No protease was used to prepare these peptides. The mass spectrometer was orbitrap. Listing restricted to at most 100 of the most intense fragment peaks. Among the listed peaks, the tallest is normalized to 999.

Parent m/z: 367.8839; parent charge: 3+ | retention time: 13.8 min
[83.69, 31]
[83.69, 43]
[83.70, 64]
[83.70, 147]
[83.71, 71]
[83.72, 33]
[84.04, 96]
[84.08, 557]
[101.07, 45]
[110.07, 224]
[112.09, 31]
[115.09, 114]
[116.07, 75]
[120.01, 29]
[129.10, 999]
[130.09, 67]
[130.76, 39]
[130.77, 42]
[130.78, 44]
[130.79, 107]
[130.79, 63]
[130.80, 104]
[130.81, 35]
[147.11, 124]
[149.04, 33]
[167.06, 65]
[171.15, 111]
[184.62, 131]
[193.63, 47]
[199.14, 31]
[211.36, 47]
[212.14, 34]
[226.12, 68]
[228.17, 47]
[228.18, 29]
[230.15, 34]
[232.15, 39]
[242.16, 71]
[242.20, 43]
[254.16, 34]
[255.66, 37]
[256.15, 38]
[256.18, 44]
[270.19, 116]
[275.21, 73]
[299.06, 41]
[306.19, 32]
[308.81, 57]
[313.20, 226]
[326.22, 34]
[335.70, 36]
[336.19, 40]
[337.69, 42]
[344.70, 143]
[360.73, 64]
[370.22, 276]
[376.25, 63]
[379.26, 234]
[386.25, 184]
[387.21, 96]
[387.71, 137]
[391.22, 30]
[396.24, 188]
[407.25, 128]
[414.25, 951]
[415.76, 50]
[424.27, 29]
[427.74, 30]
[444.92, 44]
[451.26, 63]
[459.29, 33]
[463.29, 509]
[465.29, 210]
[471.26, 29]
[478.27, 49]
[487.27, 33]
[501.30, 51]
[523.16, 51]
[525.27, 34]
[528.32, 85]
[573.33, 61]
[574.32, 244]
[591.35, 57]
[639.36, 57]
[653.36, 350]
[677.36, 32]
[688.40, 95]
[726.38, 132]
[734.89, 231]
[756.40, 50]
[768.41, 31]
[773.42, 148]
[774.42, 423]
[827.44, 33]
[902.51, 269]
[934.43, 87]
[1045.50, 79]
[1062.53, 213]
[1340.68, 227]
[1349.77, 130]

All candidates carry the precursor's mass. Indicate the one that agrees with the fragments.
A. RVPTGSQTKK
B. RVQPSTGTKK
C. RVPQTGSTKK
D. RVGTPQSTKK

(D)
Matching the b and y ions to the spectrum gives 9 for A, 7 for B, 10 for C and 15 for D.

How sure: confident
Fragment annotation:
147.11: y1
275.21: y2
376.25: y3
463.29: y4
232.15: y4^2
591.35: y5
688.40: y6
344.70: y6^2
256.18: b2
313.20: b3
414.25: b4
256.15: b5^2
639.36: b6
827.44: b8
478.27: b9^2
129.10: y1-18
130.09: y1-17
573.33: y5-18
574.32: y5-17
335.70: y6-18^2
336.19: y6-17^2
396.24: b4-18
228.18: a2
386.25: a4
84.04: immonium Q-17
84.08: immonium K-17
101.07: immonium Q
112.09: immonium R-17